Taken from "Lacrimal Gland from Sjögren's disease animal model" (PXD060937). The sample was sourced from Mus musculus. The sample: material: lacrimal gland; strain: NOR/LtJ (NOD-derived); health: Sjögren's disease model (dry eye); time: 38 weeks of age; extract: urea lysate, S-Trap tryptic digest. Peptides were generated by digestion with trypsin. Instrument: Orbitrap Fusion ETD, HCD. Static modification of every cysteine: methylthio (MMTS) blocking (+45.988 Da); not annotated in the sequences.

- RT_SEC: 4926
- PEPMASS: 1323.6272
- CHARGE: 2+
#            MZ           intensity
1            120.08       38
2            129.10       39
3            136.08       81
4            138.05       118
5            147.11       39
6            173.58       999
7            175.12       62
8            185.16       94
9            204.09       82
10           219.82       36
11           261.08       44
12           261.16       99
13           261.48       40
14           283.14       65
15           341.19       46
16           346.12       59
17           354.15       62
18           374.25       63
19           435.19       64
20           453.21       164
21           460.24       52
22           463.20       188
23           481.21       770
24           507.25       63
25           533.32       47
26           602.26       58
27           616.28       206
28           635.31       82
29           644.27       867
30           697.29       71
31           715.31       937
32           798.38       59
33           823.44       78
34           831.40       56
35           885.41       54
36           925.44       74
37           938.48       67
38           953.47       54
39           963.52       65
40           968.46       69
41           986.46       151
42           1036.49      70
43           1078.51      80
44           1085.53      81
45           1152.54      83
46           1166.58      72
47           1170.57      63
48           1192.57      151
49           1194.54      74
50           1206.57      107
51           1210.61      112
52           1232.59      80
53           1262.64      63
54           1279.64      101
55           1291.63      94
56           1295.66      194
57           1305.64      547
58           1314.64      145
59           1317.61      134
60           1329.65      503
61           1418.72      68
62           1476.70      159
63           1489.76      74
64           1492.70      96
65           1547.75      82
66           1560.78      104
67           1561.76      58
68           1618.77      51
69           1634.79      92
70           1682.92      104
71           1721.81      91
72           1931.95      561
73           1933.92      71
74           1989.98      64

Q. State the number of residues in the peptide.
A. Residue count: 24.

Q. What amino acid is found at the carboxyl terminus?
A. Arginine, R.

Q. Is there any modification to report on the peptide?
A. Yes. On the peptide: acetylation on the N-terminus.

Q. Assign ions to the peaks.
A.
| m/z | ion |
|---|---|
| 175.12 | y(1) |
| 507.25 | y(5) |
| 635.31 | y(6) |
| 798.38 | y(7) |
| 885.41 | y(8) |
| 986.46 | y(9) |
| 1085.53 | y(10) |
| 1232.59 | y(11) |
| 1329.65 | y(12) |
| 1476.70 | y(13) |
| 1547.75 | y(14) |
| 1634.79 | y(15) |
| 1721.81 | y(16) |
| 1931.95 | y(18) |
| 481.21 | b(4) |
| 644.27 | b(5) |
| 715.31 | b(6) |
| 925.44 | b(8) |
| 1317.61 | b(12) |
| 463.20 | b(4)-H2O |
| 697.29 | b(6)-H2O |
| 1152.54 | b(11)-H2O |
| 453.21 | a(4) |
| 616.28 | a(5) |
| 120.08 | F immonium |
| 136.08 | Y immonium |

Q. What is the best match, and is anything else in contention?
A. {"(+42.01)-AETHYAPLSSAFPFVTSYQTGSSR": "99%"}

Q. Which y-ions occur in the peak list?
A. y1, y5, y6, y7, y8, y9, y10, y11, y12, y13, y14, y15, y16 and y18.